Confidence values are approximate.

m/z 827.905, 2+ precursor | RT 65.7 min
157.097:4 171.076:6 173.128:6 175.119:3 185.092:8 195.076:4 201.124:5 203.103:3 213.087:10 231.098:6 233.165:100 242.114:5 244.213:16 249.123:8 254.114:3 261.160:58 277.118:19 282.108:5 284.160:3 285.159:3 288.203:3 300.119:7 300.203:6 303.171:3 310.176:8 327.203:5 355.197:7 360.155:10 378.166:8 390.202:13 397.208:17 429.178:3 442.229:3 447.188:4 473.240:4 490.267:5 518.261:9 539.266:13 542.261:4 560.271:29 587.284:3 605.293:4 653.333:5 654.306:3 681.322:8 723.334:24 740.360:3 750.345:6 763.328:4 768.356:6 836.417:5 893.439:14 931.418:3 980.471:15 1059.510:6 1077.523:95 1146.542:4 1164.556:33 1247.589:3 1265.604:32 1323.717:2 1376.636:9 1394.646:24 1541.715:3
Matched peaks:
mz,ion
310.176,y2 +YK
397.208,y3 +S
560.271,y4 +Y
723.334,y5 +Y
836.417,y6 +L
893.439,y7 +G
980.471,y8 +S
1077.523,y9 +P
539.266,y9^2+
1164.556,y10 +S
1265.604,y11 +T
1394.646,y12 +E
1541.715,y13 +F
261.160,b2 +LF
390.202,b3 +E
542.261,y4-H2O
1059.510,y9-H2O
1146.542,y10-H2O
1247.589,y11-H2O
1376.636,y12-H2O
473.240,b4-H2O
233.165,a2
157.097,internal SP-CO
185.092,internal SP
203.103,internal ET-CO
213.087,internal ET-H2O
231.098,internal ET
242.114,internal PSG
249.123,internal FE-CO
277.118,internal FE
355.197,internal PSGL
360.155,internal FET-H2O
378.166,internal FET
518.261,internal PSGLY
681.322,internal PSGLYY
Best match: LFETSPSGLYYSYK
Probability correct: 0.99
Also possible: -
PTMs: none | Chemical formula: C79H111N15O24 | Calculated mass: 1653.7926 Da | Bond coverage: 12 of 13 | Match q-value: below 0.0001 | Protein: Proteasome alpha subunit, putative (EHI_086080, C4M363) | Protein positions: 143-156 | Organism: Entamoeba histolytica | Residues the ladder does not order: Y13-K14

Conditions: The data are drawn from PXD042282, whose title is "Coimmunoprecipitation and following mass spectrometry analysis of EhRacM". Biological source: Entamoeba histolytica HM-1:IMSS. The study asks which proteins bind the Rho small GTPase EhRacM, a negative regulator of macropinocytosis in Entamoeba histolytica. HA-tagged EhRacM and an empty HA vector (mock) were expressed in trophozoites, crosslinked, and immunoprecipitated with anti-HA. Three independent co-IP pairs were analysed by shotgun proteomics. Sample conditions: strain: HM-1:IMSS; material: trophozoites; genotype: empty vector (pEhEx-HA mock); treatment: DSP crosslinking; medium: BIS medium; extract: anti-HA co-immunoprecipitation eluate. Peptides were produced with trypsin as the protease. Source instrument: Orbitrap Fusion Lumos.